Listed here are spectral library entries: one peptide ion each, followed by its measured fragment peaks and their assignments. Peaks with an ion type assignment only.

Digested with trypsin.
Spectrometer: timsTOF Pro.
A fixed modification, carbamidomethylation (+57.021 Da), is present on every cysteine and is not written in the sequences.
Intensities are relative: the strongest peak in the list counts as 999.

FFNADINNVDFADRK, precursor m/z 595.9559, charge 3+
376.192: 74 [y6^2+]
489.277: 120 [y4]
577.236: 61 [b5-18]
636.343: 385 [y5]
689.345: 72 [y12^2+]
734.345: 97 [y6-17]
751.371: 999 [y6]
850.439: 248 [y7]
964.485: 148 [y8]
1078.524: 178 [y9]
Conf.: 99%

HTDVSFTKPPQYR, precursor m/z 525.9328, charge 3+
282.149: 21 [y4^2+]
323.169: 32 [int PPQ]
336.127: 40 [b3-18]
354.144: 33 [b3]
466.235: 37 [y3]
498.247: 33 [b9-18^2+]
522.232: 24 [b5-18]
540.247: 83 [b5]
546.262: 26 [y4-17]
563.292: 453 [y4]
611.820: 21 [y10^2+]
659.315: 32 [a6]
660.343: 999 [y5]
669.299: 64 [b6-18]
687.320: 27 [b6]
770.342: 98 [b7-18]
788.436: 118 [y6]
889.490: 85 [y7]
Conf.: 99%

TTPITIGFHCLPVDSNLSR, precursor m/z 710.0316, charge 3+
312.194: 40 [int TPI]
445.161: 21 [int FHC]
576.307: 192 [y5]
629.364: 69 [int PITIGF]
649.322: 97 [y11^2+]
649.819: 100 [y11^2+ 13C]
691.338: 168 [y6]
790.399: 45 [y7]
799.391: 32 [y14-17^2+]
849.426: 53 [y15-18^2+]
870.426: 24 [y8-17]
887.459: 77 [y8]
1000.530: 68 [y9]
1160.565: 105 [y10]
1501.723: 197 [y13]
1614.808: 525 [y14]
1715.851: 741 [y15]
1828.929: 162 [y16]
1907.971: 54 [y17-18]
1925.986: 999 [y17]
Conf.: 99%